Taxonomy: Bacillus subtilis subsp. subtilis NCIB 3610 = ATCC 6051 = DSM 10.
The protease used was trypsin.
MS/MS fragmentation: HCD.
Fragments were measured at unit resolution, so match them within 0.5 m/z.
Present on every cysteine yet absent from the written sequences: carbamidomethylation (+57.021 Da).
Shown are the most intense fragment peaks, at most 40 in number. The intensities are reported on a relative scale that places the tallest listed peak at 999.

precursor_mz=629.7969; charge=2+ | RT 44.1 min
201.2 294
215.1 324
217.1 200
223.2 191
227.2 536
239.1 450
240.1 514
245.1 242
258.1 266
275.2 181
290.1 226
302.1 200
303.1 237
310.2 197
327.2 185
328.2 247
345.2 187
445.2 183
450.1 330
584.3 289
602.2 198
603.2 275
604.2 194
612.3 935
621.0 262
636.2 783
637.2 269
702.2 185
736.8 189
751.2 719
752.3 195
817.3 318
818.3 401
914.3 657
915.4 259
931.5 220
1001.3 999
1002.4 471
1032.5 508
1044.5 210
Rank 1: GSLSYDWFQR, probability 99%
PTMs: none
Mass error: +1.1 ppm
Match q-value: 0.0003
Protein: Plipastatin synthase subunit E (ppsE, O31827)
Residues: 50-59
Protein's organism: Bacillus subtilis
Neutral mass: 1257.579 Da
Peaks accounted for: 1001.3 [y7], 636.2 [y4], 751.2 [y5], 914.3 [y6], 240.1 [b3-H2O], 1002.4 [y7 13C], 450.1 [y3], 637.2 [y4 13C], 258.1 [b3], 621.0 [p-H2O^2], 915.4 [y6 13C], 303.1 [y2], 752.3 [y5 13C], 345.2 [b4], 327.2 [b4-H2O]